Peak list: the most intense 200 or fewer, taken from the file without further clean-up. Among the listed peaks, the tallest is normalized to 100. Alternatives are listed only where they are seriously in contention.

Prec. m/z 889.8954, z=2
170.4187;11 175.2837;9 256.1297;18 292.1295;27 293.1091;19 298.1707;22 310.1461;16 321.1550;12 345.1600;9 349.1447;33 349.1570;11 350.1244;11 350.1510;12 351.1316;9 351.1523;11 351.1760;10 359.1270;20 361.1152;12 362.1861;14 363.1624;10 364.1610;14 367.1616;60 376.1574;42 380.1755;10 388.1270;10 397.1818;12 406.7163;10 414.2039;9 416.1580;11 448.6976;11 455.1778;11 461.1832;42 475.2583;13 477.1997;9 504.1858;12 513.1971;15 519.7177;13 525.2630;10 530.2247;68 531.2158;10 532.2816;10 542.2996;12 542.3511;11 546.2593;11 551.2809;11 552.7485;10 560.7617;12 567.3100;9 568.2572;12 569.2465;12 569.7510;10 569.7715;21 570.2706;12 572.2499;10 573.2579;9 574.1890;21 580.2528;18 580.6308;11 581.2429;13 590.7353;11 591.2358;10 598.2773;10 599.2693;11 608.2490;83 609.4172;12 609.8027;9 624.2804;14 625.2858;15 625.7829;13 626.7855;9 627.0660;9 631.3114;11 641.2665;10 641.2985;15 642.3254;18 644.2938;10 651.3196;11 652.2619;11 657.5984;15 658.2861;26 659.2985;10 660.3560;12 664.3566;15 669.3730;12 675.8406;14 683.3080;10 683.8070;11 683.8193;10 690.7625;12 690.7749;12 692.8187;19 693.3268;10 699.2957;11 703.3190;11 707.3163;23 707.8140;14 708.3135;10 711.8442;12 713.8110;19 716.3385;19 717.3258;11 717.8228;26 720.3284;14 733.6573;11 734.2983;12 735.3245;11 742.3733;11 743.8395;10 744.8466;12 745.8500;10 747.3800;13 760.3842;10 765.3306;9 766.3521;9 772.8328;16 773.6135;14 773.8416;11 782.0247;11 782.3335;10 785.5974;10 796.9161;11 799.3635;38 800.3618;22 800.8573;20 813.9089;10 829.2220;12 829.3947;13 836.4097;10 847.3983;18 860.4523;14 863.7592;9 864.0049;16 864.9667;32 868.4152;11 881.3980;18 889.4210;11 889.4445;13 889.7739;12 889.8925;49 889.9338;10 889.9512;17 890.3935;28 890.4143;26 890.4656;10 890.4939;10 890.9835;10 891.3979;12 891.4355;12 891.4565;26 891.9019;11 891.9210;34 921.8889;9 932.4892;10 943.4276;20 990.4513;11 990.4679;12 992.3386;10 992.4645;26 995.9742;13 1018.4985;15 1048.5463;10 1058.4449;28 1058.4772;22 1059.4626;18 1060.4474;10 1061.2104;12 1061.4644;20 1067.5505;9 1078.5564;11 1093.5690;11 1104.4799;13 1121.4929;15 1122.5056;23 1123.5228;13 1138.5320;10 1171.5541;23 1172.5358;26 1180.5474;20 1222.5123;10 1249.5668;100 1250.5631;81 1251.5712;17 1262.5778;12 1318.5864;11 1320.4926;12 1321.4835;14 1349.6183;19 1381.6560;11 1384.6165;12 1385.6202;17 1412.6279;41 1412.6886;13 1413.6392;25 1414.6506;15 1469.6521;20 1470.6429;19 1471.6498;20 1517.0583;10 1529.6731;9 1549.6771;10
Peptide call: TMNNFLDREQYGQY, near certain
Mods: none
Monoisotopic mass: 1777.7730 Da
Precursor error: +1.8 ppm
Backbone bonds with an ion: 10 of 13
Termini: one end was not made by the enzyme
Order not shown by the fragments: T1-N4
Annotated peaks: 1249.5668 [b10+]; 608.2490 [b5+]; 1250.5631 [b10+ isotope]; 530.2247 [y4+]; 367.1616 [y3+]; 889.8925 [prec++]; 461.1832 [b4+]; 1412.6279 [b11+]; 799.3635 [b13++]; 1058.4449 [y8+]; 890.3935 [prec++ isotope]; 292.1295 [y2-H2O+]; 992.4645 [b8+]; 658.2861 [y5+]; 1413.6392 [b11+ isotope]; 1469.6521 [b12+]; 943.4276 [y7+]; 1471.6498 [b12+ 2nd isotope]; 293.1091 [y2-NH3+]; 1470.6429 [b12+ isotope]; 580.2528 [a5+]; 1251.5712 [b10+ 2nd isotope]; 1121.4929 [b9+]; 513.1971 [y4-NH3+]; 625.2858 [b10++]; 1414.6506 [b11+ 2nd isotope]; 1104.4799 [b9-NH3+]; 625.7829 [b10++ isotope]; 703.3190 [b6-H2O+]; 735.3245 [b12++]; 552.7485 [b9-NH3++]; 1529.6731 [y12-NH3+]; 765.3306 [y12-NH3++]

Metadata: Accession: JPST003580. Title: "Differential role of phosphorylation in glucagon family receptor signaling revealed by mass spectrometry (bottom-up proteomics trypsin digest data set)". The sample is from Homo sapiens. Experimental condition: strain: FreeStyle 293-F; material: cells; treatment: glucagon (1-29); dose: 1 µM; time: 10 min. Enzyme: trypsin.